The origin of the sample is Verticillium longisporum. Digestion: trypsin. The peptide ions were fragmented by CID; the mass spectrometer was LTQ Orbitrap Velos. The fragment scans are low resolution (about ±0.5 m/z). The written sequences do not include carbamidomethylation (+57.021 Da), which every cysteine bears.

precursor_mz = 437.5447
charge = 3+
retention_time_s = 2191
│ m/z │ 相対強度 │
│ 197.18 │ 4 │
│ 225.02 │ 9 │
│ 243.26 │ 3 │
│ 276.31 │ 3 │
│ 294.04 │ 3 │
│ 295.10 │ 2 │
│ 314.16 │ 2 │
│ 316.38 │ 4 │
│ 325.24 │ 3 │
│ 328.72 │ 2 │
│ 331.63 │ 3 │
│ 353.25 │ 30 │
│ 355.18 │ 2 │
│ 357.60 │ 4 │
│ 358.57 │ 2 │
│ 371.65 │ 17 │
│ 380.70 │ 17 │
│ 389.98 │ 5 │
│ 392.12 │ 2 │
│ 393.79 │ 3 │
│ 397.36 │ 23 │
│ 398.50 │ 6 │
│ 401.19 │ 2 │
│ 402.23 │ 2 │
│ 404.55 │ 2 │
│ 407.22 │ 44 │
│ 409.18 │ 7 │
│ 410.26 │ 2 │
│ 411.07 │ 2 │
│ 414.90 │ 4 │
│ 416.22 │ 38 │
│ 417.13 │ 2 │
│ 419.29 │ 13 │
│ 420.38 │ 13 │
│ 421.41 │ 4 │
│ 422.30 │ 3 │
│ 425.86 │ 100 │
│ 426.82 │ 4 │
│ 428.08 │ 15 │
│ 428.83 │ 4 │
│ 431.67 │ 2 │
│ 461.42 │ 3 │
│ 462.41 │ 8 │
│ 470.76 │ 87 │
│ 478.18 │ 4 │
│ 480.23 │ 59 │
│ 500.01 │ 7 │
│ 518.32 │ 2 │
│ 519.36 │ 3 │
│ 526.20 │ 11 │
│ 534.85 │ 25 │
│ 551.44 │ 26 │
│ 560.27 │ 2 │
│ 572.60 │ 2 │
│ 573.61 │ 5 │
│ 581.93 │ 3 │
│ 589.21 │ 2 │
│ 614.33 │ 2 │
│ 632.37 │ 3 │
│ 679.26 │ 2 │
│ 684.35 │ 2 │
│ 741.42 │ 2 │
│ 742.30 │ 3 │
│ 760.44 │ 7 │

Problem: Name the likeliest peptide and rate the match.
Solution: EIQFNQAWM(+15.99)K (almost certain, 99%)

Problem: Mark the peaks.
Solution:
480.23 y3+
551.44 y4+
397.36 y6++
470.76 y7++
534.85 y8++
243.26 b2+
518.32 b4+
632.37 b5+
760.44 b6+
380.70 b6++
416.22 b7++
353.25 b3-H2O+
407.22 b7-H2O++
462.41 y3-H2O+ or y7-NH3++